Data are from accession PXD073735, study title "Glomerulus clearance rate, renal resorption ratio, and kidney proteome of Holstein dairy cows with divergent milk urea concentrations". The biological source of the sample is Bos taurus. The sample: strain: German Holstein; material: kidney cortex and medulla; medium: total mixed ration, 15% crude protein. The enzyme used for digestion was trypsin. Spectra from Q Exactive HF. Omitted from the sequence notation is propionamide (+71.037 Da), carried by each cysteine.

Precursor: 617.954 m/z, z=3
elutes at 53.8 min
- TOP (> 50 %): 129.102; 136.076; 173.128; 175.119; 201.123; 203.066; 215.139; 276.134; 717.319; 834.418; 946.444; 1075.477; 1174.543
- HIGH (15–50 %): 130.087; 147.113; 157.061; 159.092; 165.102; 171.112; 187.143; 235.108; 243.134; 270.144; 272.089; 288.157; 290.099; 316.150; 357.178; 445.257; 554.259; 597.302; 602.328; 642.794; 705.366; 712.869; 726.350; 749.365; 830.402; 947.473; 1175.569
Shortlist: {"SDSLFQVEGYEADVHR": "very high"}
Modified residues: none
Chemical formula: C80H118N22O29
Calculated mass: 1850.8435 Da
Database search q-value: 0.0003
Protein match: Adaptor related protein complex 5 subunit zeta 1 (AP5Z1, A0AAA9TCS9)
Location: 623-638
Organism: Bos taurus
Observed mass: 1850.840 Da
Stretches of unproven order: S1-D2, L4-Q6, G9-Y10, A12-H15
Annotated peaks:
175.119,y_1
597.302,y_5
726.350,y_6
946.444,y_8
1075.477,y_9
1174.543,y_10
203.066,b_2
290.099,b_3
642.794,y_11-H2O 2+
272.089,b_3-H2O
316.150,internal DSL
357.178,internal QVE
136.076,imm Y